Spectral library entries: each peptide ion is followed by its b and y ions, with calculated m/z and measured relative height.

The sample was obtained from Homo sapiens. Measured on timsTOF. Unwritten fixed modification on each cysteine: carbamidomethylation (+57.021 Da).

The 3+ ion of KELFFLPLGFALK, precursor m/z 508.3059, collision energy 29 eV
258.145 100 b2
373.234 82 y7++
429.776 50 y8++
518.297 55 b4
648.408 24 y6
745.461 43 y7

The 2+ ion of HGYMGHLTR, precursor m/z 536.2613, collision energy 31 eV
358.151 68 b3
489.191 99 b4
526.310 58 y4
546.213 62 b5
583.331 71 y5
683.272 58 b6
714.372 100 y6
796.356 64 b7
877.435 56 y7
934.456 91 y8

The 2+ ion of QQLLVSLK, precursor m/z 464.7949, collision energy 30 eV
260.197 70 y2
370.208 89 b3
446.297 100 y4
559.381 37 y5
672.465 48 y6
800.524 82 y7